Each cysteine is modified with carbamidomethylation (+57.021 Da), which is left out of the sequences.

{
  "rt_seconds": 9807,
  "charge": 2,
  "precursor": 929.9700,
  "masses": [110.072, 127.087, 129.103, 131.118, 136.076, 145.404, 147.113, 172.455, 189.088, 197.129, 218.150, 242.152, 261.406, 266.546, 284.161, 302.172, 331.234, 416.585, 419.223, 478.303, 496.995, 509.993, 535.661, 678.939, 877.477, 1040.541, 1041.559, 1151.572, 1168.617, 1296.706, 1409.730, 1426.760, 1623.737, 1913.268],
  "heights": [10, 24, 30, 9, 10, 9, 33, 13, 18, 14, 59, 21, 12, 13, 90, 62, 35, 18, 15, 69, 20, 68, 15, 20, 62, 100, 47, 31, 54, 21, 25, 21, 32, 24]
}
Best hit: TSIMSK[+43.0058]QYGNEVFLAK - 0.98
Theoretical neutral mass: 1857.9295 Da; Mass error: -2.2 ppm; Matched intensity: 54%; Bond coverage: 8 of 15; Neutral mass: 1857.925 Da
Peaks accounted for: 147.113 = y1 | 218.150 = y2 | 331.234 = y3 | 478.303 = y4 | 877.477 = y8 | 1040.541 = y9 | 189.088 = b2 | 302.172 = b3 | 129.103 = y1-H2O | 1151.572 = y10-NH3 | 284.161 = b3-H2O | 136.076 = immonium Y

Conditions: Source organism: Homo sapiens. Experimental condition: strain: HEK293T; material: cells; method: Q Exactive, data-dependent MS/MS. Digestion was done with trypsin. Fragmented using HCD.